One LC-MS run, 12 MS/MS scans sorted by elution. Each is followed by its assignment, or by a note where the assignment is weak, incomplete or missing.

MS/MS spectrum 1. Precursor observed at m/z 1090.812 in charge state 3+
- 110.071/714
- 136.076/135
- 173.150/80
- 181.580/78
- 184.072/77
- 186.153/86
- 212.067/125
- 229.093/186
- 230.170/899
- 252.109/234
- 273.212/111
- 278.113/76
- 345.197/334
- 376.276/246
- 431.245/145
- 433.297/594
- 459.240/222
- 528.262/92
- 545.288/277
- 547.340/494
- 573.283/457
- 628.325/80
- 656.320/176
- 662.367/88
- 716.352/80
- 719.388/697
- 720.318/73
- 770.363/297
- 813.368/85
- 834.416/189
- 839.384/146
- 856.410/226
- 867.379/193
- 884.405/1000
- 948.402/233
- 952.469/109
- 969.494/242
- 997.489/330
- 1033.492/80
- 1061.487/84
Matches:
- (+229.16)-DNNM(+15.99)NNIHNNNNNNYNYNN(+0.98)GDNGK(+229.16)	probable
Annotation: 884.41 b6-CH4SO, 230.17 tag ion, 110.07 imm. H, 719.39 y5, 433.30 y2, 547.34 y3, 573.28 b3, 345.20 b1, 997.49 b7-CH4SO, 770.36 b5-CH4SO, 545.29 a3, 376.28 y1, 252.11 int HN, 948.40 b6, 459.24 b2, 834.42 y6, 229.09 int NN, 656.32 b4-CH4SO, 431.25 a2, 136.08 imm. Y, 662.37 y4, 1061.49 b7, 1033.49 a7, 278.11 int NY, 720.32 b4

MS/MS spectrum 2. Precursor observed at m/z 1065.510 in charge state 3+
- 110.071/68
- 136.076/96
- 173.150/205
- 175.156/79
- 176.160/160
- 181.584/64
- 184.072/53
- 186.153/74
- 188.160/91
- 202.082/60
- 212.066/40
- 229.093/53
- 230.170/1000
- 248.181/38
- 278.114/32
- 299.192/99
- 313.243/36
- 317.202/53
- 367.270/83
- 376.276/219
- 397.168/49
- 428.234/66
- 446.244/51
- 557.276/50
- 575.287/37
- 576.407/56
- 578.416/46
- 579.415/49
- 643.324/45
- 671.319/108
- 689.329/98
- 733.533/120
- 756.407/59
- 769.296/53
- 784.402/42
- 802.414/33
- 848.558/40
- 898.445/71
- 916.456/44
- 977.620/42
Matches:
- (+229.16)-SEENINYNSNNSNENS(+79.97)VQDK(+229.16)K(+229.16)	outside chance
- (+229.16)-S(+79.97)EENINYNSNNSNENSVQDK(+229.16)K(+229.16)	outside chance
- (+229.16)-SEENINYNS(+79.97)NNSNENSVQDK(+229.16)K(+229.16)	outside chance
- (+229.16)-SEENINYNSNNS(+79.97)NENSVQDK(+229.16)K(+229.16)	outside chance
The doubt is over which residue is modified.
Annotation for the leading candidate: 230.17 tag ion, 376.28 y1, 733.53 y2, 671.32 b4-H2O, 689.33 b4, 136.08 imm. Y, 367.27 y2++, 898.45 b6-H2O, 428.23 b2-H2O, 317.20 b1, 446.24 b2, 557.28 b3-H2O, 916.46 b6, 784.40 b5-H2O, 848.56 y3, 575.29 b3, 802.41 b5

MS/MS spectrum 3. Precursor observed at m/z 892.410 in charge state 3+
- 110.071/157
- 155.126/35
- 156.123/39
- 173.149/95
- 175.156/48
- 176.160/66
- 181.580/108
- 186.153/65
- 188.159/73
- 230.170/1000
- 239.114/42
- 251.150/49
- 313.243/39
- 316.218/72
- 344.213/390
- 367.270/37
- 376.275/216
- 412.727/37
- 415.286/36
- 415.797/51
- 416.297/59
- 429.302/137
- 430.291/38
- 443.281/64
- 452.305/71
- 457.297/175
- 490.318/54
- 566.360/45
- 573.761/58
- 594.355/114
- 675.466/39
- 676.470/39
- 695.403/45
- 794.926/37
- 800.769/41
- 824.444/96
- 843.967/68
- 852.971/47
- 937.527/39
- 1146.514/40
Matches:
- (+229.16)-NIHTEIQS(+79.97)C(+57.02)S(+79.97)DTS(+79.97)K(+229.16)K(+229.16)	uncertain
- (+229.16)-NIHTEIQS(+79.97)C(+57.02)S(+79.97)DT(+79.97)SK(+229.16)K(+229.16)	uncertain
The doubt is over which residue is modified.
Annotation for the leading candidate: 230.17 tag ion, 344.21 b1, 376.28 y1, 457.30 b2, 110.07 imm. H, 429.30 a2, 594.36 b3, 824.44 b5, 316.22 a1, 452.31 y4-H3PO4++, 251.15 int IH, 566.36 a3, 695.40 b4, 239.11 int HT, 937.53 b6, 412.73 b5++, 367.27 y2++

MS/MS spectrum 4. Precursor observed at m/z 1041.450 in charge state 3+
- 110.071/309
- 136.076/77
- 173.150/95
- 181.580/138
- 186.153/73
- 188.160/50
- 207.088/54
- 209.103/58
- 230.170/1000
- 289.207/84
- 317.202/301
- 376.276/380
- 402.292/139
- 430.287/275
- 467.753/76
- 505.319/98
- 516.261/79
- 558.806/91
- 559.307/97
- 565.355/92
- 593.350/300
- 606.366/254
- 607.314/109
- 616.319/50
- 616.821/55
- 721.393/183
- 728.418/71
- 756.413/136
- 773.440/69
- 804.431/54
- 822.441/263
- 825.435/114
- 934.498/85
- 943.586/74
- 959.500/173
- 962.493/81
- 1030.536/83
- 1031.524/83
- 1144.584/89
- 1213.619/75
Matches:
- (+229.16)-SIYYS(+79.97)HS(+79.97)LS(+79.97)PTC(+57.02)LNAHTDTEK(+229.16)	uncertain
- (+229.16)-SIYYS(+79.97)HSLS(+79.97)PT(+79.97)C(+57.02)LNAHTDTEK(+229.16)	outside chance
- (+229.16)-SIYYS(+79.97)HS(+79.97)LSPT(+79.97)C(+57.02)LNAHTDTEK(+229.16)	outside chance
- (+229.16)-SIYYSHS(+79.97)LS(+79.97)PT(+79.97)C(+57.02)LNAHTDTEK(+229.16)	outside chance
The doubt is over which residue is modified.
Annotation for the leading candidate: 230.17 tag ion, 376.28 y1, 110.07 imm. H, 317.20 b1, 593.35 b3, 430.29 b2, 822.44 y5, 606.37 y3, 721.39 y4, 959.50 y6, 402.29 a2, 756.41 b4, 825.44 b5-H3PO4, 505.32 y2, 565.36 a3, 1144.58 y8, 289.21 a1, 1030.54 y7, 962.49 b6-H3PO4, 136.08 imm. Y, 728.42 a4, 209.10 int AH, 804.43 y5-H2O

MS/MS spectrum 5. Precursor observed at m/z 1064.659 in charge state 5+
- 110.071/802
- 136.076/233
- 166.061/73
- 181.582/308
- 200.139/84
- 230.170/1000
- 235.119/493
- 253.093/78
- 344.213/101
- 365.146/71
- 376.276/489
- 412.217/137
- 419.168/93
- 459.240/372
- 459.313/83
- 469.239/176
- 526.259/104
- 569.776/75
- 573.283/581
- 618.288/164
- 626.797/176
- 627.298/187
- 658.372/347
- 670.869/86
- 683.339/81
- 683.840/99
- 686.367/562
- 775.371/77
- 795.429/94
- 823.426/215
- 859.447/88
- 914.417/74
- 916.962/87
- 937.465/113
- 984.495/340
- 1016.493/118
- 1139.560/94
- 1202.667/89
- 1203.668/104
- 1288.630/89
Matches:
- (+229.16)-NDNIHNNSNINSYNIYPHS(+79.97)DIS(+79.97)S(+79.97)VAHDEFTHSSAS(+79.97)INREK(+229.16)	outside chance
- (+229.16)-NDNIHNNSNINSYNIYPHS(+79.97)DIS(+79.97)S(+79.97)VAHDEFTHSS(+79.97)ASINREK(+229.16)	outside chance
- (+229.16)-NDNIHNNSNINSYNIYPHS(+79.97)DIS(+79.97)S(+79.97)VAHDEFTHS(+79.97)SASINREK(+229.16)	outside chance
- (+229.16)-NDNIHNNSNINSYNIY(+79.97)PHS(+79.97)DIS(+79.97)SVAHDEFTHSSAS(+79.97)INREK(+229.16)	outside chance
The doubt is over which residue is modified.
Annotation for the leading candidate: 230.17 tag ion, 110.07 imm. H, 573.28 b3, 686.37 b4, 235.12 int PH, 376.28 y1, 459.24 b2, 658.37 a4, 136.08 imm. Y, 823.43 b5, 627.30 b9++ M+1, 626.80 b9++, 469.24 b6++, 618.29 b9-NH3++, 412.22 b5++, 937.47 b6, 526.26 b7++, 1203.67 y9-H3PO4 M+1, 344.21 b1, 683.84 b10++ M+1, 795.43 a5, 1202.67 y9-H3PO4, 683.34 b10++, 253.09 int HD, 775.37 b12-NH3++, 569.78 b8++, 365.15 int NSY

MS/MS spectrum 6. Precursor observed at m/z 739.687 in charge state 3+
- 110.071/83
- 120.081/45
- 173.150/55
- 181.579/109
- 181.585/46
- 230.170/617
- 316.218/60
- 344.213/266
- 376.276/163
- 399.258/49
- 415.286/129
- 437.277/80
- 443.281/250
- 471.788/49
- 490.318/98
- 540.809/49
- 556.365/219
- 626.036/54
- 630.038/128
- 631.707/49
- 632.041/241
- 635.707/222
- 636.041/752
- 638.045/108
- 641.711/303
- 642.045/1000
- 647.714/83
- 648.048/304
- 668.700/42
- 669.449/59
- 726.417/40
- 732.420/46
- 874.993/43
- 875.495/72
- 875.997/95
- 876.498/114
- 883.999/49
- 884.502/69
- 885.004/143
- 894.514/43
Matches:
- (+229.16)-NVLLS(+79.97)SSS(+79.97)S(+79.97)LNRNK(+229.16)	outside chance
- (+229.16)-NVLLS(+79.97)S(+79.97)SSS(+79.97)LNRNK(+229.16)	outside chance
- (+229.16)-NVLLSS(+79.97)SS(+79.97)S(+79.97)LNRNK(+229.16)	outside chance
- (+229.16)-NVLLSS(+79.97)S(+79.97)SS(+79.97)LNRNK(+229.16)	outside chance
The doubt is over which residue is modified.
Annotation for the leading candidate: 230.17 tag ion, 344.21 b1, 443.28 b2, 556.37 b3, 376.28 y1, 415.29 a2, 490.32 y2, 437.28 y5++, 316.22 a1, 669.45 b4, 471.79 y6-H3PO4++

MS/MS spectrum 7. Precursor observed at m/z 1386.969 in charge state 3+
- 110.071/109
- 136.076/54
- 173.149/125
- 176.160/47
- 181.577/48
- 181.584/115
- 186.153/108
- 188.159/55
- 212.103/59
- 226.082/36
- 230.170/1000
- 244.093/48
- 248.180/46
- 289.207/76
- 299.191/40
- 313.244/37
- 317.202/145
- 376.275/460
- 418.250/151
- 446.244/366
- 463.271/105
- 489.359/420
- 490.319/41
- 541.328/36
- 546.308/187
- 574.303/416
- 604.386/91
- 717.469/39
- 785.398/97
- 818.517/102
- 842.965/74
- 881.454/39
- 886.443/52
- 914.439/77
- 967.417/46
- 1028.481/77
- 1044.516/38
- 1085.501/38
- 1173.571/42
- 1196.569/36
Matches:
- (+229.16)-SEQPNENGNENYM(+15.99)IDDLPS(+79.97)NK(+229.16)S(+79.97)NDTLDIK(+229.16) selected as M+1	uncertain
- (+229.16)-SEQPNENGNENY(+79.97)M(+15.99)IDDLPSNK(+229.16)S(+79.97)NDTLDIK(+229.16) selected as M+1	outside chance
- (+229.16)-SEQPNENGNENY(+79.97)M(+15.99)IDDLPS(+79.97)NK(+229.16)SNDTLDIK(+229.16) selected as M+1	outside chance
- (+229.16)-SEQPNENGNENYM(+15.99)IDDLPSNK(+229.16)S(+79.97)NDT(+79.97)LDIK(+229.16) selected as M+1	outside chance
The doubt is over which residue is modified.
Annotation for the leading candidate: 230.17 tag ion, 376.28 y1, 489.36 y2, 574.30 b3, 446.24 b2, 546.31 a3, 418.25 a2, 317.20 b1, 818.52 y5, 785.40 b5, 604.39 y3, 914.44 b6, 1028.48 b7, 289.21 a1, 212.10 int PN, 136.08 imm. Y, 886.44 a6, 244.09 int NE, 717.47 y4, 1085.50 b8, 226.08 int NE-H2O, 1196.57 y8-H2O

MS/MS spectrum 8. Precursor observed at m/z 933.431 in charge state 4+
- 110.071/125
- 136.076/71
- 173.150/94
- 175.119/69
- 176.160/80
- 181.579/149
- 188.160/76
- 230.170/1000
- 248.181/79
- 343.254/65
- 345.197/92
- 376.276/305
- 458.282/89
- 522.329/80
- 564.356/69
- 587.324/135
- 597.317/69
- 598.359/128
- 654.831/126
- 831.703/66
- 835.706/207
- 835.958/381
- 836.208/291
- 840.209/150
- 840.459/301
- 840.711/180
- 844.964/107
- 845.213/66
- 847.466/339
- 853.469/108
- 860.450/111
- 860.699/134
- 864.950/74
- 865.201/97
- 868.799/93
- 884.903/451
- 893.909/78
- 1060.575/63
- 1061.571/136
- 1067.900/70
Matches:
- (+229.16)-IEDK(+229.16)VS(+79.97)T(+79.97)IS(+79.97)AC(+57.02)EK(+229.16)S(+79.97)DVNVTTNGISR	favoured
Annotation: 230.17 tag ion, 847.47 y8, 587.32 b3, 522.33 b5++, 175.12 y1, 597.32 b6-NH3++, 343.25 b1, 1060.58 y10

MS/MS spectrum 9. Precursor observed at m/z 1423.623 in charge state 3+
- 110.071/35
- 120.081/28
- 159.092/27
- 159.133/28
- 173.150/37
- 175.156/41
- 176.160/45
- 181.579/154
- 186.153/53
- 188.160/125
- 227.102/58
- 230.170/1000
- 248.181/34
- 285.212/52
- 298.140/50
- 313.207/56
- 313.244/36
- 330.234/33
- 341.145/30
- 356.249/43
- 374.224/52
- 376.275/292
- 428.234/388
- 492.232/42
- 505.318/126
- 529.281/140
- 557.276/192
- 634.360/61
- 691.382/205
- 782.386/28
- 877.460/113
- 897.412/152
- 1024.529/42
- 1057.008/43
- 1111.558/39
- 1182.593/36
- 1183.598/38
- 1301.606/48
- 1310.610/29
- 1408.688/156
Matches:
- (+229.16)-M(+15.99)DEPQDY(+79.97)GK(+229.16)S(+79.97)NSRNDEMLDPEASFWGEEK(+229.16) selected as M+1	outside chance
- (+229.16)-M(+15.99)DEPQDY(+79.97)GK(+229.16)SNS(+79.97)RNDEMLDPEASFWGEEK(+229.16) selected as M+1	outside chance
- (+229.16)-M(+15.99)DEPQDYGK(+229.16)S(+79.97)NS(+79.97)RNDEMLDPEASFWGEEK(+229.16) selected as M+1	outside chance
The doubt is over which residue is modified.
Annotation for the leading candidate: 230.17 tag ion, 428.23 b2-CH4SO, 376.28 y1, 691.38 y4, 557.28 b3-CH4SO, 1408.69 y10, 897.41 b6-CH4SO, 505.32 y2, 877.46 y5, 634.36 y3, 298.14 int PEA, 1024.53 y6, 492.23 b2, 1111.56 y7, 1183.60 y8 M+1, 1182.59 y8, 341.15 int PQD, 120.08 imm. F, 782.39 b5-CH4SO, 159.09 imm. W

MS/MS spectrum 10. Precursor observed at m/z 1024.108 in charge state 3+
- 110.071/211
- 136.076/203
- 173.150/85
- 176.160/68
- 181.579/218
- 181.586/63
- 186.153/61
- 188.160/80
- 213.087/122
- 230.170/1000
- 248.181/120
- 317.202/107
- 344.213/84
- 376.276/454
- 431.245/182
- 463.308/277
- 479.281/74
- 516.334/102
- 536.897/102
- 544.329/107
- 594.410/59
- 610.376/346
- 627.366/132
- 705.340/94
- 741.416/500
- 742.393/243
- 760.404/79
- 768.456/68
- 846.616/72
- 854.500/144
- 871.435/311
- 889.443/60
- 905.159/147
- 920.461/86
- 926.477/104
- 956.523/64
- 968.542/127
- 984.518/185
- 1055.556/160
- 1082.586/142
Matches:
- (+229.16)-SNIT(+79.97)DEIAYS(+79.97)NS(+79.97)SHNNIMFSK(+229.16)	outside chance
- (+229.16)-SNIT(+79.97)DEIAYS(+79.97)NSS(+79.97)HNNIMFSK(+229.16)	outside chance
- (+229.16)-SNIT(+79.97)DEIAYSNS(+79.97)S(+79.97)HNNIMFSK(+229.16)	outside chance
- (+229.16)-SNIT(+79.97)DEIAY(+79.97)SNS(+79.97)SHNNIMFSK(+229.16)	outside chance
The doubt is over which residue is modified.
Annotation for the leading candidate: 230.17 tag ion, 741.42 y4, 376.28 y1, 610.38 y3, 871.44 b6-H3PO4, 463.31 y2, 742.39 b5-H3PO4, 110.07 imm. H, 136.08 imm. Y, 984.52 b7-H3PO4, 431.25 b2, 1055.56 b8-H3PO4, 854.50 y5, 1082.59 y7, 627.37 b4-H3PO4, 968.54 y6, 544.33 b3, 317.20 b1, 516.33 a3

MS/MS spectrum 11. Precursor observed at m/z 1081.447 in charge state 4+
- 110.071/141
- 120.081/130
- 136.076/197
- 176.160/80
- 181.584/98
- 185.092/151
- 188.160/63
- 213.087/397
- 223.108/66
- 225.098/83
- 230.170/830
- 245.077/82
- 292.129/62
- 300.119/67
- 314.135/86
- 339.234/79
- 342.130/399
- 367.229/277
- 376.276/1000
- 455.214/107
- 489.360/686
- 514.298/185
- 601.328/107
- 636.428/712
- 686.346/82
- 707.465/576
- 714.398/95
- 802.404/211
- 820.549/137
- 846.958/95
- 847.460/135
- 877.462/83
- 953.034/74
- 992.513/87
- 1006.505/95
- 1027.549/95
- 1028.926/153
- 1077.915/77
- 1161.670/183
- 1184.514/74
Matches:
- (+229.16)-HFSSNSS(+79.97)EDS(+79.97)ETFSHSDVSYQC(+57.02)SS(+79.97)PDELAFLK(+229.16)	outside chance
- (+229.16)-HFSSNS(+79.97)S(+79.97)EDSETFSHSDVSYQC(+57.02)SS(+79.97)PDELAFLK(+229.16)	outside chance
- (+229.16)-HFSSNS(+79.97)SEDS(+79.97)ETFSHSDVSYQC(+57.02)SS(+79.97)PDELAFLK(+229.16)	outside chance
The doubt is over which residue is modified.
Annotation for the leading candidate: 376.28 y1, 230.17 tag ion, 636.43 y3, 489.36 y2, 707.47 y4, 342.13 int PDE, 213.09 int PD, 367.23 b1, 802.40 b5, 136.08 imm. Y, 514.30 b2, 1161.67 y8, 185.09 int PD-CO, 110.07 imm. H, 820.55 y5, 120.08 imm. F, 455.21 int PDEL, 601.33 b3, 225.10 int SH, 245.08 int ED, 339.23 a1, 292.13 int YQ

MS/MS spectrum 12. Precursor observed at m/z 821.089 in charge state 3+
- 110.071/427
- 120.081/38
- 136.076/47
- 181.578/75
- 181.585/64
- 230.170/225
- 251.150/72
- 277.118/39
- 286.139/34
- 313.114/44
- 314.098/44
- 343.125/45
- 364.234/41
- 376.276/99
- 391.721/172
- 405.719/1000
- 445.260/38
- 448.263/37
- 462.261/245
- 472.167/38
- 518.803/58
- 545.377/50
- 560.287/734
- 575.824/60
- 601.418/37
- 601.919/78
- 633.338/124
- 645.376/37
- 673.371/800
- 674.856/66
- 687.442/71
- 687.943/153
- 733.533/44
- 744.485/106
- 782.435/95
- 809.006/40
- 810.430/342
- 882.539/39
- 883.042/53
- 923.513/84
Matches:
- (+229.16)-S(+79.97)S(+79.97)SVDS(+79.97)K(+229.16)PEIK(+229.16)K(+229.16)	outside chance
- (+229.16)-S(+79.97)SS(+79.97)VDS(+79.97)K(+229.16)PEIK(+229.16)K(+229.16)	outside chance
- (+229.16)-SS(+79.97)S(+79.97)VDS(+79.97)K(+229.16)PEIK(+229.16)K(+229.16)	outside chance
- (+229.16)-S(+79.97)S(+79.97)S(+79.97)VDSK(+229.16)PEIK(+229.16)K(+229.16)	outside chance
The doubt is over which residue is modified.
Annotation for the leading candidate: 230.17 tag ion, 376.28 y1, 733.53 y2

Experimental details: Sample origin: Plasmodium falciparum 3D7. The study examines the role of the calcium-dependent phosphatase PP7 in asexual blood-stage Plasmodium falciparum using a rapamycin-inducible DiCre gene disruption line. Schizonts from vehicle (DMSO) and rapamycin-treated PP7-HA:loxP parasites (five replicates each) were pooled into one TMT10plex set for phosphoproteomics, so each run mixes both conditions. Sample details: strain: 3D7 DiCre PP7-HA:loxP; material: schizonts (saponin-lysed parasite pellet); medium: RPMI 1640 with Albumax II in human erythrocytes; extract: SMOAC phosphopeptide enrichment, basic reversed-phase fractionation; tmt channels: vehicle (DMSO) vs rapamycin-induced PP7 disruption, 5 each; fraction: fraction 4. enzyme=trypsin. For these measurements the instrument was Orbitrap Eclipse and fragmentation was done by HCD.